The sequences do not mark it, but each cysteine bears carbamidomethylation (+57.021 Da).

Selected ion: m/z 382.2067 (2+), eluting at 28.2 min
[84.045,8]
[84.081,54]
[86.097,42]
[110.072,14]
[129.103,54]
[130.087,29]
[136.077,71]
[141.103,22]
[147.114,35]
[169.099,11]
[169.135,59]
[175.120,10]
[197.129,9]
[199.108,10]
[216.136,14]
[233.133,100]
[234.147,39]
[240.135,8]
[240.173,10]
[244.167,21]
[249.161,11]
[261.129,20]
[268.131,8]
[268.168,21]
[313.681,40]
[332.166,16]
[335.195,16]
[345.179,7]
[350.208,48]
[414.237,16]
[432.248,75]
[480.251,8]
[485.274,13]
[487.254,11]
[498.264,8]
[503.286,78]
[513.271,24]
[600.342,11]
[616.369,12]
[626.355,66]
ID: M(ox)IAPTSK
P(correct): 0.99
Alternatives: none found
Modified residues: oxidation on M1; Formula: C32H58N8O11S; Precursor error: +5.6 ppm; Backbone bonds with an ion: 6 of 6; Protein match: Egg-specific protein (693022, Q17219); Neutral mass: 762.399 Da
Annotated peaks: 84.081 = imm(K-NH3), 86.097 = imm(L/I), 129.103 = y1-H2O+, 130.087 = y1-NH3+, 141.103 = int AP-CO, 147.114 = y1+, 169.099 = int AP, 197.129 = b2-CH4SO+, 199.108 = int PT, 216.136 = y2-H2O+, 233.133 = a2+, 234.147 = y2+, 261.129 = b2+, 268.168 = b3-CH4SO+, 332.166 = b3+, 335.195 = y3+, 350.208 = p-CH4SO++, 414.237 = y4-H2O+, 432.248 = y4+, 485.274 = y5-H2O+, 503.286 = y5+, 616.369 = y6+

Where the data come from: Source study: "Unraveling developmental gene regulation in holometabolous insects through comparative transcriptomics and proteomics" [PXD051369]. Sample organism: Bombyx mori. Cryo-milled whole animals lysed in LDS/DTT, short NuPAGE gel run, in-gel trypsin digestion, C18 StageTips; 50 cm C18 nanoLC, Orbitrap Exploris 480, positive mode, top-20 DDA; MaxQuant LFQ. Sample conditions: material: whole animal; time: egg, freshly laid (white); stage: egg. The proteins were cleaved with trypsin. Precursors were fragmented using HCD; instrument: Orbitrap Exploris 480.